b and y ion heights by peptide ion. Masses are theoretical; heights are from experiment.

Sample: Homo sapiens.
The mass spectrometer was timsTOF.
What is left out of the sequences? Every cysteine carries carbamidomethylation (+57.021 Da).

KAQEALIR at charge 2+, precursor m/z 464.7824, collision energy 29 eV
328.20(0.128) <b(3)>
401.29(0.541) <y(3)>
457.24(0.773) <b(4)>
601.37(0.459) <y(5)>
641.36(0.279) <b(6)>
729.43(0.884) <y(6)>
754.45(0.302) <b(7)>
800.46(1.000) <y(7)>

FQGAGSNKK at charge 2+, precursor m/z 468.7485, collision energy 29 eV
333.16(0.623) <b(3)>
533.30(1.000) <y(5)>
604.34(0.159) <y(6)>
661.36(0.603) <y(7)>
789.42(0.298) <y(8)>

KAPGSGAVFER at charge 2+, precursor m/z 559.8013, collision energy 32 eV
451.23(0.868) <y(3)>
550.30(0.496) <y(4)>
569.30(0.550) <b(7)>
621.34(0.830) <y(5)>
678.36(0.504) <y(6)>
765.39(0.644) <y(7)>
822.41(1.000) <y(8)>
919.46(0.481) <y(9)>
944.48(0.248) <b(10)>
990.50(0.155) <y(10)>

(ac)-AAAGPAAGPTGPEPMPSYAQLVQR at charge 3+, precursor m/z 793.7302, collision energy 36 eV
313.15(0.340) <b(4)>
410.20(0.396) <b(5)>
481.24(0.347) <b(6)>
531.29(0.604) <y(9)^2+>
552.28(0.722) <b(7)>
609.30(0.653) <b(8)>
643.39(0.285) <y(5)>
645.34(1.000) <y(11)^2+>
714.43(0.382) <y(6)>
786.90(0.514) <y(14)^2+>
807.40(0.319) <b(10)>
837.42(0.458) <y(15)^2+>
877.49(0.472) <y(7)>
885.95(0.062) <y(16)^2+>
914.46(0.569) <y(17)^2+>
964.52(0.194) <y(8)>
1034.02(0.382) <y(20)^2+>
1061.57(0.562) <y(9)>
1098.05(0.215) <y(22)^2+>
1192.61(0.271) <y(10)>

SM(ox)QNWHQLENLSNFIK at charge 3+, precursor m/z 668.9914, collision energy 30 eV
235.07(0.642) <b(2)>
363.13(0.523) <b(3)>
464.69(0.853) <b(7)^2+>
585.75(0.449) <b(9)^2+>
603.33(0.752) <y(10)^2+>
608.34(0.422) <y(5)>
642.77(0.789) <b(10)^2+>
671.86(0.569) <y(11)^2+>
721.42(0.587) <y(6)>
821.92(1.000) <y(13)^2+>
835.47(0.532) <y(7)>
885.95(0.890) <y(14)^2+>
928.37(0.193) <b(7)>
959.47(0.578) <y(15)^2+>
964.51(0.587) <y(8)>
1041.46(0.220) <b(8)>

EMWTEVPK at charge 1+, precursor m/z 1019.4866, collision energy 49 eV
244.17(1.000) <y(2)>
261.09(0.794) <b(2)>
343.23(0.589) <y(3)>
447.17(0.669) <b(3)>
472.28(0.322) <y(4)>
548.22(0.411) <b(4)>
573.32(0.277) <y(5)>
677.26(0.812) <b(5)>
759.40(0.509) <y(6)>
776.33(0.625) <b(6)>

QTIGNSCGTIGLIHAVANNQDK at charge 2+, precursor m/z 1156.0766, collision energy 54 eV
504.24(1.000) <y(4)>
618.28(0.671) <y(5)>
689.32(0.877) <y(6)>
788.39(0.616) <y(7)>
818.35(0.425) <b(8)>
996.49(0.685) <y(9)>
1032.48(0.849) <b(10)>

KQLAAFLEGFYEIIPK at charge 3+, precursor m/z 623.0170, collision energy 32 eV
470.33(0.585) <y(4)>
659.39(0.113) <b(6)>
762.44(1.000) <y(6)>
772.47(0.481) <b(7)>
958.54(0.576) <b(9)>
1095.57(0.189) <y(9)>

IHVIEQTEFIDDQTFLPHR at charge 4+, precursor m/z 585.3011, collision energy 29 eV
409.23(0.471) <y(3)>
564.78(1.000) <y(9)^2+>
592.35(0.613) <b(5)>
669.38(0.250) <y(5)>
759.37(0.402) <y(12)^2+>
770.43(0.225) <y(6)>
821.45(0.397) <b(7)>
898.49(0.088) <y(7)>
950.49(0.260) <b(8)>
1013.52(0.304) <y(8)>
1128.54(0.225) <y(9)>

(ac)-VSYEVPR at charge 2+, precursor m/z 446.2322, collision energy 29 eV
229.12(0.407) <b(2)>
272.17(1.000) <y(2)>
392.18(0.477) <b(3)>
500.28(0.198) <y(4)>
663.35(0.560) <y(5)>

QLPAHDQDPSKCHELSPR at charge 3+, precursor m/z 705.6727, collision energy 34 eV
359.20(0.298) <y(3)>
547.30(0.193) <b(5)>
557.28(0.585) <y(9)^2+>
605.80(0.713) <y(10)^2+>
663.32(0.840) <y(11)^2+>
727.35(0.492) <y(12)^2+>
738.39(0.481) <y(6)>
784.86(0.641) <y(13)^2+>
853.39(1.000) <y(14)^2+>
878.91(0.409) <b(15)^2+>
898.42(0.387) <y(7)>
905.41(0.470) <b(8)>
937.43(0.751) <y(16)^2+>
1026.51(0.293) <y(8)>
1113.55(0.332) <y(9)>
1210.60(0.099) <y(10)>

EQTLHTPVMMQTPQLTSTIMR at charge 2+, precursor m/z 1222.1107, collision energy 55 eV
419.24(0.576) <y(3)>
607.32(0.894) <y(5)>
710.35(1.000) <b(6)>
906.47(0.939) <b(8)>
1046.57(0.697) <y(9)>